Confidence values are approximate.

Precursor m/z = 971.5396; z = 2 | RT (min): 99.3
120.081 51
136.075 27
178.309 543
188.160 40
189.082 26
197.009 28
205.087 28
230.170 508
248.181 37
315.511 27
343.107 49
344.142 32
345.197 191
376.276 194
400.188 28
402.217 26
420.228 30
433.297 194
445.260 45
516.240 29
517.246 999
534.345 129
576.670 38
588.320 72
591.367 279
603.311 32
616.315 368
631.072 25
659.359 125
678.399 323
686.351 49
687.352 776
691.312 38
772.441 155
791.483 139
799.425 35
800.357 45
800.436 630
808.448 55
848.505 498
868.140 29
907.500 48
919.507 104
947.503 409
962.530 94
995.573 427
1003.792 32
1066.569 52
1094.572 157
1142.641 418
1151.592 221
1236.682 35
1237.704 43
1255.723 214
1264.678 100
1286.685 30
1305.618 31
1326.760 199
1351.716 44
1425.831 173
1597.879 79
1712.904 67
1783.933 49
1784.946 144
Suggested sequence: [TMT6plex]-DGDVALFFGLSGTGK[TMT6plex]
Estimated probability: 0.99
Also possible: -
PTMs: a TMT 6/10/11-plex tag on the N-terminus and a TMT 6/10/11-plex tag on K15
Elemental formula: C83[13C]8H142N18[15N]2O26
Theoretical neutral mass: 1941.0613 Da
Error: +1.7 ppm
Share of listed intensity explained: 83%
Bonds covered: 14 of 14
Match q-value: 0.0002
Order not shown by the fragments: none
Ions assigned:
| m/z | ion |
|---|---|
| 517.246 | b3 |
| 687.352 | b5 |
| 800.436 | b6 |
| 230.170 | cleaved tag |
| 848.505 | y7 |
| 995.573 | y8 |
| 1142.641 | y9 |
| 947.503 | b7 |
| 616.315 | b4 |
| 678.399 | y5 |
| 591.367 | y4 |
| 1151.592 | b9 |
| 1255.723 | y10 |
| 1326.760 | y11 |
| 376.276 | y1 |
| 433.297 | y2 |
| 345.197 | b1 |
| 1425.831 | y12 |
| 1094.572 | b8 |
| 772.441 | a6 |
| 791.483 | y6 |
| 534.345 | y3 |
| 659.359 | a5 |
| 919.507 | a7 |
| 1264.678 | b10 |
| 962.530 | precursor-H2O 2+ |
| 1597.879 | y14 |
| 588.320 | a4 |
| 120.081 | immonium F |
| 1351.716 | b11 |
| 1237.704 | y10-H2O |
| 1236.682 | a10 |
| 402.217 | b2 |

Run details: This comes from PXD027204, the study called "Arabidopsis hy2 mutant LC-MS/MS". This one is from Arabidopsis thaliana. Recorded for this sample: strain: Col-4; material: seedlings; genotype: wild type; medium: half-strength Murashige and Skoog, 1% sucrose, agar; fraction: 5. Protease used: trypsin. Mass spectrometer Orbitrap Fusion Lumos, fragmentation HCD.